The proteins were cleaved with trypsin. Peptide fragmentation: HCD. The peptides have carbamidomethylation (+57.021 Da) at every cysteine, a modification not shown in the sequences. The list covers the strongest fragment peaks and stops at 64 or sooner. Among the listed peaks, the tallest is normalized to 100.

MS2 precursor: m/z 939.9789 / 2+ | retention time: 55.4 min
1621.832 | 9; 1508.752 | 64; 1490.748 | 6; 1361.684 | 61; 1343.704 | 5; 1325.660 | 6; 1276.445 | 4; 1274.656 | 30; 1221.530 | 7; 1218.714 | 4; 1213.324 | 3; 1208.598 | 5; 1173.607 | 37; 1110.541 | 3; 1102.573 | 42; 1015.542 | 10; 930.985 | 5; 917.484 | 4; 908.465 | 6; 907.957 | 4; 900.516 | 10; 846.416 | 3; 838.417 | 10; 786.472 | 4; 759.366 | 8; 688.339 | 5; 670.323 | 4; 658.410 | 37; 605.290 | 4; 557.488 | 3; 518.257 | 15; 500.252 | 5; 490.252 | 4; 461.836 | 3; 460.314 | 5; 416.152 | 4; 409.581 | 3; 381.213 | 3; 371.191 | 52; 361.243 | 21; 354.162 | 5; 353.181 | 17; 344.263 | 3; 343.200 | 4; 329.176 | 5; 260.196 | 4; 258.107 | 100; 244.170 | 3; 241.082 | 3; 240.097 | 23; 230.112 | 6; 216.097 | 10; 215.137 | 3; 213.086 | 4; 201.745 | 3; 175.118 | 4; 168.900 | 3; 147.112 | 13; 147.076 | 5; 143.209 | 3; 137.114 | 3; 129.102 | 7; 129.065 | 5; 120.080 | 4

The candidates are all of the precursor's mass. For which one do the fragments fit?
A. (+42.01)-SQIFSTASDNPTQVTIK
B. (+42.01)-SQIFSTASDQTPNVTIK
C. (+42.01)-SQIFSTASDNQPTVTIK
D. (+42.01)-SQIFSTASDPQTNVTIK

Which one? C, (+42.01)-SQIFSTASDNQPTVTIK.

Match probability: 99%
Peaks accounted for: 120.080 (imm. F), 129.102 (y1-H2O), 147.112 (y1), 215.137 (internal TI), 230.112 (a2), 240.097 (b2-H2O), 241.082 (b2-NH3), 258.107 (b2), 260.196 (y2), 343.200 (a3), 353.181 (b3-H2O), 354.162 (b3-NH3), 361.243 (y3), 371.191 (b3), 460.314 (y4), 500.252 (b4-H2O), 518.257 (b4), 605.290 (b5), 658.410 (y6), 759.366 (b7-H2O), 786.472 (y7), 900.516 (y8), 1015.542 (y9), 1102.573 (y10), 1173.607 (y11), 1221.530 (b11), 1274.656 (y12), 1361.684 (y13), 1490.748 (y14-H2O), 1508.752 (y14), 1621.832 (y15)